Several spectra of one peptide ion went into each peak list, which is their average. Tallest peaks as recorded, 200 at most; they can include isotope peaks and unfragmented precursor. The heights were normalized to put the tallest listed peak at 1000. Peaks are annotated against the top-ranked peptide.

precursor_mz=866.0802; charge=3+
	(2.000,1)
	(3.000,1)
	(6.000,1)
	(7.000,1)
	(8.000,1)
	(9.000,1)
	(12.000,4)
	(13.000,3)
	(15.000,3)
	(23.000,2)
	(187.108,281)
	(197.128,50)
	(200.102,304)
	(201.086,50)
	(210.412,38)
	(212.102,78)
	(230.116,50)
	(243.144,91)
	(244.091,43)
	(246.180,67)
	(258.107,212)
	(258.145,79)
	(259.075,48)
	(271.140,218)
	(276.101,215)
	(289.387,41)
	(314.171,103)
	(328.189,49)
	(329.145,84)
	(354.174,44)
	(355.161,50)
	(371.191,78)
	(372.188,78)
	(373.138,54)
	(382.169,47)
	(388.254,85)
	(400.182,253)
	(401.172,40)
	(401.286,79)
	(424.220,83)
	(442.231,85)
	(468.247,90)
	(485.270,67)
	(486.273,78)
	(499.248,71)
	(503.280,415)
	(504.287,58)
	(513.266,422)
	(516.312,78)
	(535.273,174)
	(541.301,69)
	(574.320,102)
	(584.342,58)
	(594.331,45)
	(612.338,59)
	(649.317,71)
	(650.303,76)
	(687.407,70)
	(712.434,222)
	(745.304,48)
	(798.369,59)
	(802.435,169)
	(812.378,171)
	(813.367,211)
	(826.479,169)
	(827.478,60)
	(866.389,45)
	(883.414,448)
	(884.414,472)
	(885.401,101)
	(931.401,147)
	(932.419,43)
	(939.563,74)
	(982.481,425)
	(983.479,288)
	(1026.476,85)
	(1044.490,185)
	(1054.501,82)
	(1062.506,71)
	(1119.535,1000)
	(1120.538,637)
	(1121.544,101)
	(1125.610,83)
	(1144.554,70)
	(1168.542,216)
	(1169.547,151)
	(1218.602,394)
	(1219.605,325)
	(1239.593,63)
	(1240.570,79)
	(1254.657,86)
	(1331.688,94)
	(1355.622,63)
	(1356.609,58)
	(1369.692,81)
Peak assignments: 246.180 [y2] | 535.273 [y5] | 649.317 [y6] | 812.378 [y7] | 883.414 [y8] | 982.481 [y9] | 1168.542 [y11] | 1239.593 [y12] | 187.108 [b2] | 258.145 [b3] | 931.401 [b9] | 1044.490 [b10] | 355.161 [b4-H2O] | 798.369 [b8-H2O] | 1026.476 [b10-H2O] | 258.107 [AN[Deamidated]A internal] | 314.171 [VVD internal] | 328.189 [DLV internal] | 373.138 [DAN[Deamidated]A internal] | 401.172 [VDAN[Deamidated] internal] | 884.414 [y8 13C] | 932.419 [b9 13C] | 983.479 [y9 13C] | 1169.547 [y11 13C]
Best hit: SVAN[Deamidated]SQDIDLVVDAN[Deamidated]AVAYNSSDVK [fairly high, 85%]; else SVAN[Deamidated]SQDIDLVVDANAVAYN[Deamidated]SSDVK [very low, 10%]
The doubt is over which residue is modified.
Formula: C109H174N28O45 | Monoisotopic mass: 2595.2188 Da | Cleavages seen: 12 of 24 | From protein: Chaperone protein Skp (skp, P0AEU7) | Residues: 126-150 | Taxon: Escherichia coli | Order not fixed by the main ion series: S1-V2, N4-D9, V11-D13, N15-A16, S21-D23, V24-K25

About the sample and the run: Derived from Escherichia coli. Tandem mass spectra were obtained by HCD.